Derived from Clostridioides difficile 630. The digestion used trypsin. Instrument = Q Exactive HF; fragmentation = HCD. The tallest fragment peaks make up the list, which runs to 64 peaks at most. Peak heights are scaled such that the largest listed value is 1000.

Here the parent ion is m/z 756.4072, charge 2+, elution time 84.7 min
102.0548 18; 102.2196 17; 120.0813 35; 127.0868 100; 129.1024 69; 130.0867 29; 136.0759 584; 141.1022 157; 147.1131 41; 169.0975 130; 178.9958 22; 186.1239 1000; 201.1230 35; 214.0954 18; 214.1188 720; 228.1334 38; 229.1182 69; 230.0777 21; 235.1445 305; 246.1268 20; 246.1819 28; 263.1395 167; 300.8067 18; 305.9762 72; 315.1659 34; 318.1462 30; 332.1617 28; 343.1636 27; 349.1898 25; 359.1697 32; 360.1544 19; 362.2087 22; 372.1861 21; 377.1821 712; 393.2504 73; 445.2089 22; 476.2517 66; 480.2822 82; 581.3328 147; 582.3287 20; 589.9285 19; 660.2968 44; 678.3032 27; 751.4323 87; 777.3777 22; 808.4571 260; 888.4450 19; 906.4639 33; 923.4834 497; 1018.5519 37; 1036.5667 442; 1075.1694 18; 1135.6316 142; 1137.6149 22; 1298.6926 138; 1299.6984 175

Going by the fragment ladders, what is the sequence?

The precursor's neutral mass is 1510.800 Da, given m/z 756.4072 and charge 2+.

We read the y series from the C-terminus, starting from water plus a proton (19.018):
y1 147.1131: +128.0953 = K
y2 246.1819: +99.0688 = V
y3 393.2504: +147.0685 = F
y4 480.2822: +87.0318 = S
y5 581.3328: +101.0506 = T
y7 751.4323: +170.0995 = a mass that would fit A + V, or G + L/I
y8 808.4571: +57.0248 = G
y9 923.4834: +115.0263 = D
y10 1036.5667: +113.0833 = L/I
y11 1135.6316: +99.0649 = V
y12 1298.6926: +163.0610 = Y
Difference between MH+ and the last y ion: 213.11 = a mass that would fit G + R, or N + V

b ladder, read from the N-terminal end, beginning with a proton (1.007):
b2 214.1188: +213.1115 = a mass that would fit G + R, or N + V
b3 377.1821: +163.0633 = Y
b4 476.2517: +99.0696 = V

Together the steps give (213.1115 Da)YVLDG(170.0995 Da)TSFVK, with each open stretch written as its mass. L stands for leucine or isoleucine, which have the same mass.

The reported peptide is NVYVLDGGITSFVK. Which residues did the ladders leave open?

NV weighs 213.111, for the gap of 213.1115.
GI weighs 170.106, for the gap of 170.0995.
Whole peptide: calculated 1510.803 Da, measured 1510.800.

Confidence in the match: 99%
Explained peaks: 147.11 -> y1 +K | 246.18 -> y2 +V | 393.25 -> y3 +F | 480.28 -> y4 +S | 581.33 -> y5 +T | 751.43 -> y7 +GI | 808.46 -> y8 +G | 923.48 -> y9 +D | 1036.57 -> y10 +L | 1135.63 -> y11 +V | 1298.69 -> y12 +Y | 214.12 -> b2 +NV | 377.18 -> b3 +Y | 476.25 -> b4 +V | 129.10 -> y1-H2O | 130.09 -> y1-NH3 | 906.46 -> y9-NH3 | 1018.55 -> y10-H2O | 359.17 -> b3-H2O | 360.15 -> b3-NH3 | 186.12 -> a2 | 349.19 -> a3 | 201.12 -> LD-CO internal | 228.13 -> GGI internal | 229.12 -> LD internal | 230.08 -> DGG internal | 235.14 -> VY-CO internal | 263.14 -> VY internal | 343.16 -> LDGG internal | 362.21 -> VYV internal | 120.08 -> imm. F | 136.08 -> imm. Y | 1299.70 -> y12+i